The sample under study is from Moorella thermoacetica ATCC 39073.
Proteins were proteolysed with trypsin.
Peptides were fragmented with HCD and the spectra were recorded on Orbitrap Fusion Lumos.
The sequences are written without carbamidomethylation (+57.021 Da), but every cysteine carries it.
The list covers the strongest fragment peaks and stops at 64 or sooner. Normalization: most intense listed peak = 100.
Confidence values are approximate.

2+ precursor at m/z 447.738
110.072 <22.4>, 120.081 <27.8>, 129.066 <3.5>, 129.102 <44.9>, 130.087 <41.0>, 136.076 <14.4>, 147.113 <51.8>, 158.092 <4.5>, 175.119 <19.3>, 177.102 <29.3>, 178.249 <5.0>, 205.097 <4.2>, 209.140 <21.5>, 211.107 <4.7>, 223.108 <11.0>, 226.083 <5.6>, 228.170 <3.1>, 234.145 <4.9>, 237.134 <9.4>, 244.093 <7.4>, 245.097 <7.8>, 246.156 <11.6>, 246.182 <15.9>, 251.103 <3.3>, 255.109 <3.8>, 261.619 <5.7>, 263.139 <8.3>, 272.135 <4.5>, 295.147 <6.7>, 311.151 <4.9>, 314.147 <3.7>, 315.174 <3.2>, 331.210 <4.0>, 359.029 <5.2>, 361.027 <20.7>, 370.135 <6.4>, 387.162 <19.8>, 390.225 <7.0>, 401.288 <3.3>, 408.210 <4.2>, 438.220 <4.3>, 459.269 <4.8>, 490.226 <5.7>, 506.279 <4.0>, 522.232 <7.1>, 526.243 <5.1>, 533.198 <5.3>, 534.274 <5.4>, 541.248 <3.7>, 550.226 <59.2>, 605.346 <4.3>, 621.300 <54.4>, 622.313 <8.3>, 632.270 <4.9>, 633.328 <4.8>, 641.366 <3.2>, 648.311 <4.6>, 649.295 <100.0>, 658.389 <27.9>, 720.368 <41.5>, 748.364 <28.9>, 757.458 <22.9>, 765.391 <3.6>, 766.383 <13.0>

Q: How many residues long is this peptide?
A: 7 residues.

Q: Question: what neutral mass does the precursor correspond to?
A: The m/z less the proton mass (1.00728), all multiplied by 2, is 893.461 Da.

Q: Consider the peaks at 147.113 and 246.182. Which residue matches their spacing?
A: The difference is 99.069, which corresponds to valine (V), residue mass 99.068.

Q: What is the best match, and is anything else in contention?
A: {"DRDYVVK": "very strong"}

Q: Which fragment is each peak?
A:
  147.113 y1
  246.182 y2
  390.225 y6^2+
  272.135 b2
  387.162 b3
  550.226 b4
  649.295 b5
  748.364 b6
  129.102 y1-H2O
  130.087 y1-NH3
  228.170 y2-H2O
  255.109 b2-NH3
  370.135 b3-NH3
  533.198 b4-NH3
  632.270 b5-NH3
  522.232 a4
  621.300 a5
  720.368 a6
  136.076 imm Y

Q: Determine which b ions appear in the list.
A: b2, b3, b4, b5 and b6.

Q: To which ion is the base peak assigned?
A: m/z 649.295 is b5: the first 5 residues (DRDYV), charge 1+.

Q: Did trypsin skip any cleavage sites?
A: Cleavage did not occur after R2; the total is 1.

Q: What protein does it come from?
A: Protein translocase subunit SecA (secA, Q2RLX5), residues 304 to 310; it is shared, with other genes numbering 1.